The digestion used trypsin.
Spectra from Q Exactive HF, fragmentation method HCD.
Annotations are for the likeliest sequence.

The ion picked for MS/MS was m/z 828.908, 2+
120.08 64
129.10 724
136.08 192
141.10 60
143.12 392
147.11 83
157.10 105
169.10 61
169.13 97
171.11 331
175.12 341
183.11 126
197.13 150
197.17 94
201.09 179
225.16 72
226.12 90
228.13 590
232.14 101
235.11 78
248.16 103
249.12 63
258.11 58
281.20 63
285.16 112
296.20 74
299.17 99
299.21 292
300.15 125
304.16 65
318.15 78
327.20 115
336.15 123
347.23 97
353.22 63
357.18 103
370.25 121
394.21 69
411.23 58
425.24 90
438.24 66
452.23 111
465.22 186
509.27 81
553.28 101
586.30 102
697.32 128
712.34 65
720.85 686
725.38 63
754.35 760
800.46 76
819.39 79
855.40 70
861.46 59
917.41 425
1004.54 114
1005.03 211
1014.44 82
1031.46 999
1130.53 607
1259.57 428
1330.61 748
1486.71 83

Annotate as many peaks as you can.
1031.46 [y10]; 754.35 [y8]; 1330.61 [y13]; 129.10 [internal GV-CO]; 1130.53 [y11]; 228.13 [b3]; 1259.57 [y12]; 917.41 [y9]; 143.12 [a2]; 175.12 [y1]; 171.11 [b2]; 299.21 [a4]; 136.08 [imm Y]; 201.09 [internal AE]; 697.32 [y7]; 300.15 [internal VAE]; 327.20 [b4]; 452.23 [y4]; 157.10 [internal GV]; 357.18 [internal GVAE]; 232.14 [y2]; 553.28 [y5]; 1486.71 [y15]; 509.27 [b6-H2O]

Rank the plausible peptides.
GIGVAEVNYGGSTGYGR
Certainty: 99%

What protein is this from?
Prolyl oligopeptidase family serine peptidase (OGH68_31225, A0ABY6IEQ6), residues 456 to 472.

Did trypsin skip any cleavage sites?
The peptide contains none.

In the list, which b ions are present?
b2, b3 and b4.

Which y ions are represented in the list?
y1, y2, y4, y5, y7, y8, y9, y10, y11, y12, y13 and y15.